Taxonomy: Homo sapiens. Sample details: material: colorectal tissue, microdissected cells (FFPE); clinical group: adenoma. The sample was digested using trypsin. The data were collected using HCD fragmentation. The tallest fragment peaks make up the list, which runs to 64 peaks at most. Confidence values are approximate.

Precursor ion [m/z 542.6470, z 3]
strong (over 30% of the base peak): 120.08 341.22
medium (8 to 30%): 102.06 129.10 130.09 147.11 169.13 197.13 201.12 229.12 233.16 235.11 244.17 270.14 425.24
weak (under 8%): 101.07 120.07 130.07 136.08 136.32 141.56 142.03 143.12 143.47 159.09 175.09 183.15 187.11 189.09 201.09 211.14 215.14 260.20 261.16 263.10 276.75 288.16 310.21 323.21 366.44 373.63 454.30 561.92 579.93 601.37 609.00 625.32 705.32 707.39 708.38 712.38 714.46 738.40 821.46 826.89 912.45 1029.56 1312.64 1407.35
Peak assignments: 341.22 y3 | 120.08 Imm-F | 244.17 y2 | 425.24 int PVLD | 129.10 y1-H2O | 201.12 int LD-CO | 147.11 y1 | 169.13 int VP-CO | 197.13 int VP | 270.14 b3-H2O | 102.06 Imm-E | 229.12 int LD | 130.09 y1-NH3 | 233.16 int LF-CO | 714.46 y6 | 189.09 b2 | 1029.56 y9 | 712.38 b7 | 454.30 y4 | 601.37 y5 | 323.21 y3-H2O | 310.21 int PVL | 625.32 int PVLDAE | 211.14 int IP | 201.09 int AE | 288.16 b3 | 261.16 int LF | 183.15 int IP-CO | 187.11 int SV
Proposed peptide: TSVPVLDAELFIPPK
ID confidence: 99%
Other candidates: n/a
Modified residues: none
Precursor mass error: +7.1 ppm
Bond coverage: 10 of 14
Protein: Elongator complex protein 1 (ELP1, O95163)
Position in protein: 1305-1319
Protein's organism: Homo sapiens
Measured neutral mass: 1624.919 Da
Order taken from the database: T1-S2, P4-L6, A8-E9